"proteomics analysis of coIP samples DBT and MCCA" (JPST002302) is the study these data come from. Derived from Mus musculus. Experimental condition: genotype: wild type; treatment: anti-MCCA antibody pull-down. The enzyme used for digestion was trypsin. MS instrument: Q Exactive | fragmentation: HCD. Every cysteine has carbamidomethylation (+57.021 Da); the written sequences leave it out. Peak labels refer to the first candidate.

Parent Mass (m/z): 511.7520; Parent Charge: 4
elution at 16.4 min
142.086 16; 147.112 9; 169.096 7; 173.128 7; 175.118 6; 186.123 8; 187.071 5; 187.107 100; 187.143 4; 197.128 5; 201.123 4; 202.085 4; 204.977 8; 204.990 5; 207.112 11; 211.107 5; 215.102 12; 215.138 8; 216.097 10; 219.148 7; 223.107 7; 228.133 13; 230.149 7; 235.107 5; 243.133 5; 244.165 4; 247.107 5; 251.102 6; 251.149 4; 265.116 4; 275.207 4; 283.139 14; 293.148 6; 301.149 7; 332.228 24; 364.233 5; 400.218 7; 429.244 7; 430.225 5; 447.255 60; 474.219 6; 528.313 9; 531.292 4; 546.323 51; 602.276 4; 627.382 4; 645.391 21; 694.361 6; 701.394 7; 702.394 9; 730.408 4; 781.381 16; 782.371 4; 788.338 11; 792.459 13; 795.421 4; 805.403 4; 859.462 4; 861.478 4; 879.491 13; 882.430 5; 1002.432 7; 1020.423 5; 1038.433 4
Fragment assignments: 147.11 y1 +K; 275.21 y2 +K; 332.23 y3 +G; 447.26 y4 +D; 546.32 y5 +V; 645.39 y6 +V; 792.46 y7 +F; 879.49 y8 +S; 215.10 b2 +DV; 1002.43 b9; 429.24 y4-H2O; 430.23 y4-NH3; 528.31 y5-H2O; 627.38 y6-H2O; 861.48 y8-H2O; 187.11 a2; 173.13 internal VT-CO; 186.12 internal GK; 187.07 internal GE; 201.12 internal VT; 207.11 internal SF-CO; 223.11 internal YS-CO; 230.15 internal TK; 235.11 internal SF; 251.10 internal YS; 301.15 internal DGK; 400.22 internal VDGK; 474.22 internal TKED
Possible peptides:
* DVTKEDQGEYSFVVDGKK	99%
Modified residues: none | Elemental formula: C89H138N22O33 | Source protein: Titin (Ttn, A2ASS6) | Residues: 2333-2350 | Protein's organism: Mus musculus | Measured neutral mass: 2042.979 Da